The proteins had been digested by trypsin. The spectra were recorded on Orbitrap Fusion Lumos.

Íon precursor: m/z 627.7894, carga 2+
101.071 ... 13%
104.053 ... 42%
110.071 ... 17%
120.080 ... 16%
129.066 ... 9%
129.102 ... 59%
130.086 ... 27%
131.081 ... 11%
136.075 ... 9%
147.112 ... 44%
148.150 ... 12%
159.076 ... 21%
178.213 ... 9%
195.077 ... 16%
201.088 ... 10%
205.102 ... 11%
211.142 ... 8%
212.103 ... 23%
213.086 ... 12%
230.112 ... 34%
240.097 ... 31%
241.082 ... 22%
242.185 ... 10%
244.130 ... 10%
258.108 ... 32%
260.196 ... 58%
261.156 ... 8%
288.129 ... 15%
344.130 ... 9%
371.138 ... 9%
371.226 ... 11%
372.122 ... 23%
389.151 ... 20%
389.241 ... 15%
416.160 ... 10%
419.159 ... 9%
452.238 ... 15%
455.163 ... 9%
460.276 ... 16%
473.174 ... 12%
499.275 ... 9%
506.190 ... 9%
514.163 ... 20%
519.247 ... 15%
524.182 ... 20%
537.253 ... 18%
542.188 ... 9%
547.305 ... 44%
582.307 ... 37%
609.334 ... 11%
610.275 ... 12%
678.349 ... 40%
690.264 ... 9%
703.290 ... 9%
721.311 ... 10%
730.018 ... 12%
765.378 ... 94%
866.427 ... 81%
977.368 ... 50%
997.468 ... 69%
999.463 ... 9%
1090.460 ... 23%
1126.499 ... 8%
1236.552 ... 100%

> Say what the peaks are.
  101.071 a1
  104.053 imm M
  129.102 y1-H2O
  130.086 y1-NH3
  131.081 internal SA-CO
  147.112 y1
  159.076 internal SA
  201.088 internal AE
  230.112 a2
  240.097 b2-H2O
  241.082 b2-NH3
  242.185 y2-H2O
  258.108 b2
  260.196 y2
  371.138 b3-H2O
  371.226 y3-H2O
  372.122 b3-NH3
  389.151 b3
  389.241 y3
  419.159 internal MSAE
  460.276 y4
  473.174 b4-NH3
  547.305 y5
  678.349 y6
  690.264 b6-H2O
  765.378 y7
  866.427 y8
  977.368 b9-H2O
  997.468 y9
  1090.460 b10-H2O
  1126.499 y10

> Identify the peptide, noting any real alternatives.
1) QEMTSMSAELK | near certain, 99%

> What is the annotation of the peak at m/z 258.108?
The peak at m/z 258.108 is assigned to b2, which represents the first 2 residues (QE), charge 1+.

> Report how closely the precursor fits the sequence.
+0.9 ppm, based on a calculated m/z of 627.7889.

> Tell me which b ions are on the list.
b2 and b3.

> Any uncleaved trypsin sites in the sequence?
The peptide contains none.